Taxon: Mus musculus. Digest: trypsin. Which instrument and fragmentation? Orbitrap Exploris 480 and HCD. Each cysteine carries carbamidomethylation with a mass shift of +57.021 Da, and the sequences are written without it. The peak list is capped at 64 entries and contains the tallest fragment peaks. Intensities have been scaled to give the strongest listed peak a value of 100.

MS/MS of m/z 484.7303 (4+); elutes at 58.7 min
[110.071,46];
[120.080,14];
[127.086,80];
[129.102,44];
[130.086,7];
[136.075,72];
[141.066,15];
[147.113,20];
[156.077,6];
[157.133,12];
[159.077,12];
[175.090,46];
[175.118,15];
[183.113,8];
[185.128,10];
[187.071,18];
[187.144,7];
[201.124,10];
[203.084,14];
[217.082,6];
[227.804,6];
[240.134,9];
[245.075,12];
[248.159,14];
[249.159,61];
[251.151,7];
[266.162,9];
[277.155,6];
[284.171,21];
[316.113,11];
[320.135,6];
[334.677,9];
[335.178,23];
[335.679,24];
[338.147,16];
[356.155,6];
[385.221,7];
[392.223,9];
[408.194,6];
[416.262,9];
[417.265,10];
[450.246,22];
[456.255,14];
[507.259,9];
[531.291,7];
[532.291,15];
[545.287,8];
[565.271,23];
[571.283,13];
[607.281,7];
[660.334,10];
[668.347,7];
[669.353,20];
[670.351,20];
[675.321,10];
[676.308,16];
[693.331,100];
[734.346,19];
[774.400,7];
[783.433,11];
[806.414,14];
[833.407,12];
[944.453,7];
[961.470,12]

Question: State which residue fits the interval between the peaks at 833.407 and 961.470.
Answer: Measured gap 128.063 versus residue mass 128.059: a match to glutamine (Q).

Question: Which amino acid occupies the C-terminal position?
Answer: K = lysine.

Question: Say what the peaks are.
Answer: 147.11 y1 +K, 248.16 y2 +T, 385.22 y3 +H, 456.26 y4 +A, 571.28 y5 +D, 734.35 y6 +Y, 833.41 y7 +V, 961.47 y8 +Q, 545.29 y9^2 +K, 660.33 y11^2 +TE, 774.40 y13^2 +EV, 203.08 b2 +AM, 129.10 y1-H2O, 130.09 y1-NH3, 944.45 y8-NH3, 175.09 a2, 316.11 ADE internal, 110.07 imm(H), 136.08 imm(Y)

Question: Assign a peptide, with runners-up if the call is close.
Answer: AMADEVTEKQVYDAHTK (good)

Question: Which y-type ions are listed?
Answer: y1, y2, y3, y4, y5, y6, y7, y8, y9, y11 and y13.

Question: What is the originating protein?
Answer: Caveolin-1 (Cav1, P49817), residues 31 to 47.